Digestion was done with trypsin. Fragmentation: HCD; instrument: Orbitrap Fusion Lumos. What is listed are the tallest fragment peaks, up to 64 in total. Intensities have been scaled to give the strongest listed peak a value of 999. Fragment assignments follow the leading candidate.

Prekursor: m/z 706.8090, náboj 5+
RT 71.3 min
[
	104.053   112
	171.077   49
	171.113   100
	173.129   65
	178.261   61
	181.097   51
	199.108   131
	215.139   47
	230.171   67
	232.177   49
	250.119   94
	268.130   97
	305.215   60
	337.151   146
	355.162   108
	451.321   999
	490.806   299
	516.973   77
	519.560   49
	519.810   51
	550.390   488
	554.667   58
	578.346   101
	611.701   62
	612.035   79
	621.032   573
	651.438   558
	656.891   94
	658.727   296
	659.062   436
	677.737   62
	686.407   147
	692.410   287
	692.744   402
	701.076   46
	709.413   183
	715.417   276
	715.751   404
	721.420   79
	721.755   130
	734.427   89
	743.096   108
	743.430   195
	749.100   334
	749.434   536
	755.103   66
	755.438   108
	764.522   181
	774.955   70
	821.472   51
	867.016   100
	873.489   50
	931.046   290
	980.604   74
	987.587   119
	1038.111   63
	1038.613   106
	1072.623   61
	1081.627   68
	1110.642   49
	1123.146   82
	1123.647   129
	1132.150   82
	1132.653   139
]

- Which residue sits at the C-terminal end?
  K = lysine.

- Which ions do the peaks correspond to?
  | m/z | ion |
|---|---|
| 104.053 | M immonium |
| 171.113 | int. TP-CO |
| 181.097 | int. TP-H2O |
| 199.108 | int. TP |
| 215.139 | int. IT |
| 305.215 | whole tag |
| 451.321 | y1 |
| 490.806 | b4++ |
| 516.973 | b9+++ |
| 550.390 | y2 |
| 554.667 | b10+++ |
| 578.346 | b11+++ |
| 621.032 | b12+++ |
| 651.438 | y3 |
| 658.727 | b13+++ |
| 659.062 | b13+++ M+1 |
| 692.410 | b14+++ |
| 692.744 | b14+++ M+1 |
| 721.420 | b15+++ |
| 721.755 | b15+++ M+1 |
| 755.103 | b16+++ |
| 755.438 | b16+++ M+1 |
| 764.522 | y4 |
| 774.955 | b9++ |
| 867.016 | b11++ |
| 931.046 | b12++ |
| 980.604 | b4 |
| 987.587 | b13++ |
| 1038.111 | b14++ |
| 1038.613 | b14++ M+1 |
| 1072.623 | b15-H2O++ |
| 1081.627 | b15++ |
| 1123.146 | b16-H2O++ |
| 1123.647 | b16-NH3++ |
| 1132.150 | b16++ |
| 1132.653 | b16++ M+1 |

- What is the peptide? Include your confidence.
  (tmtpro)-AGK(tmtpro)DIRPSDIAQITSTPTSSMLTVK(tmtpro), confident

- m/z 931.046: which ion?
  The peak at m/z 931.046 is the ion b12++, which here means the first 12 residues (AGKDIRPSDIAQ), charge 2+.

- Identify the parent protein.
  Titin (Ttn, A2ASS6), residues 22205 to 22229.